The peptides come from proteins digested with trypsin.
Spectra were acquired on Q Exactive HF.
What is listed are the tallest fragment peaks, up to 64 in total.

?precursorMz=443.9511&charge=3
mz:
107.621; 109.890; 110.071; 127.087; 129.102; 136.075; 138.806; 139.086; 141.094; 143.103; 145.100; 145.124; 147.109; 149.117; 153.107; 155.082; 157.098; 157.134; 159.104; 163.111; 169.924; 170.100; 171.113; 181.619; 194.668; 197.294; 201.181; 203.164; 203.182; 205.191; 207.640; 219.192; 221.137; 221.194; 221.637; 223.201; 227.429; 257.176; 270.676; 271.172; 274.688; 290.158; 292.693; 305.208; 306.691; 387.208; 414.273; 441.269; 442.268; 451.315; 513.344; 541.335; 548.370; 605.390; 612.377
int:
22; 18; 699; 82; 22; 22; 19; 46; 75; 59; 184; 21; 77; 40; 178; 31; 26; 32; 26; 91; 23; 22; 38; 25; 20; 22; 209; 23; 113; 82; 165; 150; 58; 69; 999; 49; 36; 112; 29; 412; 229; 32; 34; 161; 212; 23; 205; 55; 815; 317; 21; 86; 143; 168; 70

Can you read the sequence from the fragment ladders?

The 3+ precursor at m/z 443.9511 corresponds to a neutral mass of 1328.831 Da.

We read the y series from the C-terminus, starting from water plus a proton (19.018):
y1 451.315: +432.297 = K(+304.21)
y2 548.370: +97.055 = P
y3 605.390: +57.020 = G
From the last y ion up to MH+: 724.45 = a stretch of undetermined residues

b ions in order from the N-terminus, measured from a proton (1.007):
b1 442.268: +441.261 = H with the terminal +304.21
b2 541.335: +99.067 = V
b3 612.377: +71.042 = A

Given the precursor mass, the b ion at 612.377 and the y ion at 605.390 break bonds that are 113.08 apart: L/I

[iTRAQ8plex]-HVALGPK[iTRAQ8plex] is the matched peptide, and its calculated mass is 1328.839 Da. Telling L from I takes more than these masses.

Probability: 0.90
Fragment ions:
mz,ion
451.32,y1
548.37,y2
274.69,y2^2
605.39,y3
442.27,b1
221.64,b1^2
541.34,b2
271.17,b2^2
612.38,b3
306.69,b3^2
414.27,a1
513.34,a2
127.09,GP-28 internal
155.08,GP internal
171.11,VA internal
110.07,immonium H